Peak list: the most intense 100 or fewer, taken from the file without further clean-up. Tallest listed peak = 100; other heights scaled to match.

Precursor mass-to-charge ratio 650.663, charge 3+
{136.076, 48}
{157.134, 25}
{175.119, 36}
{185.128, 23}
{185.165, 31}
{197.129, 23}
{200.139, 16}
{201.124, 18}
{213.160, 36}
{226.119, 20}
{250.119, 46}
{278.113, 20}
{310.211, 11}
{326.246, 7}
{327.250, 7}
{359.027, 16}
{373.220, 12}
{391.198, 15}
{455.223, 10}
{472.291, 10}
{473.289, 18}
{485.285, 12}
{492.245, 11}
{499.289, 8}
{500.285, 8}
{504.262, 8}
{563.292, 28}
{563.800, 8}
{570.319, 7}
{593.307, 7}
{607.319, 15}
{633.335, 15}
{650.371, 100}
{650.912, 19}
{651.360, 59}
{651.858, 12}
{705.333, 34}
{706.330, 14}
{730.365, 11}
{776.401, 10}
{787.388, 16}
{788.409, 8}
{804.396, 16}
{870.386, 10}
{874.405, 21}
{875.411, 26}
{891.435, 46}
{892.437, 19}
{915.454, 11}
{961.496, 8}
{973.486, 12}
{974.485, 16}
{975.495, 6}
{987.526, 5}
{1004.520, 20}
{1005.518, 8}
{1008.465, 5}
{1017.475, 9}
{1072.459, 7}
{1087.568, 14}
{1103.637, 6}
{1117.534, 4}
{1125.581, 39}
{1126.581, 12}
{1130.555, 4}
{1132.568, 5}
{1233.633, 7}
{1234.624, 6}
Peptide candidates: {"NYITPQTQISVSNMPTR": "near certain"}
Molecular formula: C83H136N24O28S | Calculated mass: 1948.9677 Da | Intensity explained: 32% | Cleavages seen: 12 of 16 | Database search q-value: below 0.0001 | Residues whose order the peaks leave open: N1-Y2, P5-Q6, S12-N13, P15-T16
Ion assignments:
immonium Y	136.076
y1	175.119
a2	250.119
b2	278.113
y3	373.220
b3	391.198
int PQTQ	455.223
b4	492.245
y4	504.262
y6	705.333
y7	804.396
y8-NH3	874.405
y8	891.435
y8+i	892.437
parent^2	975.495
y9	1004.520
y9+i	1005.518
y10	1132.568
y11	1233.633

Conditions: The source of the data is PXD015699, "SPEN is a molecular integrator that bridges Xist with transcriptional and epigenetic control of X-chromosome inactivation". Material from Mus musculus was analysed. Experimental condition: material: nuclear extract; extract: GFP-trap immunoprecipitate. The proteins had been digested by trypsin. Instrument: Q Exactive HF-X; fragmentation: HCD.